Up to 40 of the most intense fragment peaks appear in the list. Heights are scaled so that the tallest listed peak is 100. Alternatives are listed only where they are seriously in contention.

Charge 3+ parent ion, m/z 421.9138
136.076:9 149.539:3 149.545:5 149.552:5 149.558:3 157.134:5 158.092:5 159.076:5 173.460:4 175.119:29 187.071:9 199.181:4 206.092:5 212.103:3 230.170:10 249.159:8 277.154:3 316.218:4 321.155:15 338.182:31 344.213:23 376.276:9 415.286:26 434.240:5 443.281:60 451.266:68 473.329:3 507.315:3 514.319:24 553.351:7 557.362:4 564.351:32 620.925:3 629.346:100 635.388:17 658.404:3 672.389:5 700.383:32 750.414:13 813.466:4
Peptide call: (tmt)-GGVADALLYR [99%]
Modified residues: a TMT 6/10/11-plex tag on the N-terminus | Chemical formula: C54[13C]4H95N14[15N]O16 | Explained intensity: 89% | Cleavages seen: 8 of 9 | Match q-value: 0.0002 | Species: Homo sapiens | Order not fixed by the main ion series: G1-G2
Ions assigned:
175.119,y1 +R
338.182,y2 +Y
451.266,y3 +L
564.351,y4 +L
635.388,y5 +A
750.414,y6 +D
344.213,b2 +(tmt)-GG
443.281,b3 +V
514.319,b4 +A
629.346,b5 +D
700.383,b6 +A
813.466,b7 +L
158.092,y1-NH3
321.155,y2-NH3
434.240,y3-NH3
316.218,a2
415.286,a3
672.389,a6
159.076,int AD-CO
187.071,int AD
249.159,int LY-CO
277.154,int LY
136.076,imm Y
230.170,cleaved tag

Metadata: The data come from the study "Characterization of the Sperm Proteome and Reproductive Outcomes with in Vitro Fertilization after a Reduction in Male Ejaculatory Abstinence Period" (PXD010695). Origin (species): Homo sapiens. The sample: material: sperm from semen; clinical group: normal. Enzymatic digestion was performed using trypsin. The instrument in this experiment was Orbitrap Fusion; ions were fragmented by HCD.